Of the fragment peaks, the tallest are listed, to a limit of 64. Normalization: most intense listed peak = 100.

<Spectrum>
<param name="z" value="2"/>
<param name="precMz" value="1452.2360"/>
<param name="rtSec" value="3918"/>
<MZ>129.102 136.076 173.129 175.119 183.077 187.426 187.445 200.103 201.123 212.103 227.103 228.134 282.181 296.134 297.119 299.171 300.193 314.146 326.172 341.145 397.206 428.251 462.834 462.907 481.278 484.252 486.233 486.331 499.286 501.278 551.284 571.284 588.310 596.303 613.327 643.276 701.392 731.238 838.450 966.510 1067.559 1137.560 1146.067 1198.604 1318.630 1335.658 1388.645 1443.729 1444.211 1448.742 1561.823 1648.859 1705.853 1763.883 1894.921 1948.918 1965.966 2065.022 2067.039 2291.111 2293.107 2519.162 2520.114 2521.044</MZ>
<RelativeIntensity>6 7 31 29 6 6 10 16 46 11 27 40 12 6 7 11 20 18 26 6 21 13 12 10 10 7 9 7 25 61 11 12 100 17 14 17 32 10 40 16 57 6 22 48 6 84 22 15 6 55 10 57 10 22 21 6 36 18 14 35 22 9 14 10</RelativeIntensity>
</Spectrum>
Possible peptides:
- SLVQANPEVAMDSIIHMTQHISPTQR: almost certain, 99%
Modified residues: none; Formula: C123H203N37O40S2; Precursor mass error: +5.0 ppm; Explained intensity: 85%; Cleavages seen: 21 of 25; Protein match: Acetyl-CoA carboxylase 1 (ACACA, Q13085); Residues the ladder does not order: S1-L2, P7-E8, P23-Q25
Fragment matches: 173.129 is a(2); 175.119 is y(1); 200.103 is internal QA; 201.123 is b(2); 212.103 is internal NP; 227.103 is internal PE; 228.134 is internal VQ; 282.181 is b(3)-H2O; 299.171 is internal VQA; 300.193 is b(3); 314.146 is internal QAN; 326.172 is internal PEV; 341.145 is internal NPE; 397.206 is internal PEVA; 428.251 is b(4); 481.278 is b(5)-H2O; 484.252 is y(4)-NH3; 499.286 is b(5); 501.278 is y(4); 571.284 is y(5)-NH3; 588.310 is y(5); 596.303 is b(6)-NH3; 613.327 is b(6); 643.276 is internal PEVAMD; 701.392 is y(6); 838.450 is y(7); 966.510 is y(8); 1067.559 is y(9); 1137.560 is y(20)-NH3^2; 1146.067 is y(20)^2; 1198.604 is y(10); 1318.630 is y(11)-NH3; 1335.658 is y(11); 1443.729 is parent-NH3^2; 1448.742 is y(12); 1561.823 is y(13); 1648.859 is y(14); 1705.853 is b(16); 1763.883 is y(15); 1894.921 is y(16); 1948.918 is y(17)-NH3; 1965.966 is y(17); 2065.022 is y(18); 2291.111 is y(20)

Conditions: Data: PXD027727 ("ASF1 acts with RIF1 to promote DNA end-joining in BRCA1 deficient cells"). The sample under study is from Homo sapiens. Sample conditions: strain: HEK293T; material: cells; genotype: overexpression of SFB-tagged ASF1B; treatment: bait: SFB-ASF1B; extract: tandem affinity purification. The proteins underwent trypsin digestion. Note that the data were acquired on Q Exactive HF with HCD fragmentation.